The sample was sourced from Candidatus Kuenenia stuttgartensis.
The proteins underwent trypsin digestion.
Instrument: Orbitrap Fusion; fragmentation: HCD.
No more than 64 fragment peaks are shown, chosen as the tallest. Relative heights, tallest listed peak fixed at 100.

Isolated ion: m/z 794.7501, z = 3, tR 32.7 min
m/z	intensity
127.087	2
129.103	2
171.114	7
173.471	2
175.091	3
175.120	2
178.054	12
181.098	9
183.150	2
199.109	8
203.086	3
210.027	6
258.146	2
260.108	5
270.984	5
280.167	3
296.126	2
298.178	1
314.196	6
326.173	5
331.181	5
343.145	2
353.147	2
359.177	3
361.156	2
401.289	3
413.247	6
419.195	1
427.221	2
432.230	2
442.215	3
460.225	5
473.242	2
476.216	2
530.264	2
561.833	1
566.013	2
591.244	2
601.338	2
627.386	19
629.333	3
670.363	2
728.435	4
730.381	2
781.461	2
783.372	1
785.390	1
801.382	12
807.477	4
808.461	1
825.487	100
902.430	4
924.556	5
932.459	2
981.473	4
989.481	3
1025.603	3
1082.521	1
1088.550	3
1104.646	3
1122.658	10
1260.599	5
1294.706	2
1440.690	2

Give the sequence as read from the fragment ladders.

With a charge of 3+, the precursor at m/z 794.7501 amounts to 2381.228 Da as a neutral molecule.

y ladder from the C-terminus, baseline water + proton = 19.018:
y1 175.120: +156.102 = R
y3 401.289: +226.169 = a mass that would fit L/I + L/I
y5 627.386: +226.097 = possibly E + P
y6 728.435: +101.049 = T
y7 825.487: +97.052 = P
y8 924.556: +99.069 = V
y9 1025.603: +101.047 = T
y10 1122.658: +97.055 = P
y12 1294.706: +172.048 = possibly D + G
Difference between MH+ and the last y ion: 1087.53 = an unassigned stretch

Reading the b ions from the N-terminus, with a proton (1.007) as the start:
b2 203.086: +202.079 = possibly A + M, or D + S, or T + T
b3 260.108: +57.022 = G
b4 359.177: +99.069 = V
b5 460.225: +101.048 = T
b7 670.363: +210.138 = possibly L/I + P
b8 785.390: +115.027 = D
b9 932.459: +147.069 = F
b10 989.481: +57.022 = G
b11 1088.550: +99.069 = V
b13 1260.599: +172.049 = possibly D + G

What the steps support is [gap 202.079]GVT[gap 210.138]DFGV[gap 172.049]PTVPT[gap 226.097][gap 226.169]R; they leave the rest open.

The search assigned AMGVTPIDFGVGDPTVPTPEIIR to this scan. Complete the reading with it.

AM accounts for the 202.079 gap (calc. 202.078).
PI accounts for the 210.138 gap (calc. 210.137).
GD accounts for the 172.049 gap (calc. 172.048).
PE accounts for the 226.097 gap (calc. 226.095).
II accounts for the 226.169 gap (calc. 226.168).
Its calculated mass is 2381.230 Da, and the precursor gives 2381.228.

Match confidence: 0.99
Explained peaks: y1 175.120, y3 401.289, y5 627.386, y5^2+ 314.196, y6 728.435, y7 825.487, y7^2+ 413.247, y8 924.556, y9 1025.603, y10 1122.658, y10^2+ 561.833, y12 1294.706, b2 203.086, b3 260.108, b4 359.177, b5 460.225, b7 670.363, b8 785.390, b9 932.459, b10 989.481, b11 1088.550, b13 1260.599, y7-18 807.477, y7-17 808.461, y10-18 1104.646, b5-18 442.215, b15-18 1440.690, a2 175.091, a4 331.181, a5 432.230, internal TP-28 171.114, internal TP-18 181.098, internal TP 199.109, internal GVT 258.146, internal VTP-18 280.167, internal VTP 298.178, internal PID 326.173, internal DFGV 419.195, internal TPID 427.221, internal PIDF 473.242, internal PIDFG 530.264, internal PIDFGV 629.333